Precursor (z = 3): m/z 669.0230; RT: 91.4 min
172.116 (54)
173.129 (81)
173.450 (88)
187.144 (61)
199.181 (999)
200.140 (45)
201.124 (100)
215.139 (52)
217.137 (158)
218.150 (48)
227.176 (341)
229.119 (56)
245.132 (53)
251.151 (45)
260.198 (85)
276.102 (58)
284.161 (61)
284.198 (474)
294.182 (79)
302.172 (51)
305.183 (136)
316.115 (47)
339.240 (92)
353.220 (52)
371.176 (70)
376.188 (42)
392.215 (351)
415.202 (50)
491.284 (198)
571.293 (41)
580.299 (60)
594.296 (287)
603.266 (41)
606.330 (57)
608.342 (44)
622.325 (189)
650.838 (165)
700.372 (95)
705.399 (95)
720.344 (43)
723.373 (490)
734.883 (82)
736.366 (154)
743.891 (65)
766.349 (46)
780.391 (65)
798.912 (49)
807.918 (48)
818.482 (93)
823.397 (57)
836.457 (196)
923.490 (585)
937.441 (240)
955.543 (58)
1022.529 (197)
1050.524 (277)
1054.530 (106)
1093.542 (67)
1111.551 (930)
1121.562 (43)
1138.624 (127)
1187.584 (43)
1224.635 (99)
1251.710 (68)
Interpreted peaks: y2 +LK 260.198; y5 +SQM 606.330; y6 +V 705.399; y7 +I 818.482; y8 +H 955.543; b6 736.366; b7 +S 823.397; b8 +N 937.441; b9 +L 1050.524; b10 +H 1187.584; b10(2+) 594.296; b11(2+) +I 650.838; b12(2+) +V 700.372; b13(2+) +S 743.891; b14(2+) +Q 807.918; b13-H2O(2+) 734.883; b14-H2O(2+) 798.912; a9 1022.529; internal-TSL-H2O 284.161; internal-TSL 302.172
Proposed peptide: RYTSLDSNLHIVSQMLK
Probability: 0.99
Mods: none; Elemental formula: C87H145N25O27S; Monoisotopic mass: 2004.0462 Da; Precursor mass error: +0.5 ppm; Share of listed intensity explained: 24%; Bond coverage: 10 of 16; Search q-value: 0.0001; From protein: N-acetyl sugar amidotransferase (HMPREF0397_1941, D5RFF6); Position in protein: 271-287; Neutral mass: 2004.047 Da
Apparently also in the isolation window: LLGMSITMVSSAK/2 at m/z 669.36, with y2 218.150; b2 227.176; b3 284.198; y3 305.183; y4 392.215; y5 491.284; y6 622.325; y7 723.373; y8 836.457; y9 923.490; y10 1054.530; y11 1111.551; y12 1224.635

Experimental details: Organism: Fusobacterium nucleatum subsp. nucleatum ATCC 23726. Conditions of this sample: strain: ATCC 23726; material: cells; genome: NZ_CP028109.1. The digest was prepared with trypsin. Which instrument and fragmentation? Orbitrap Fusion and HCD.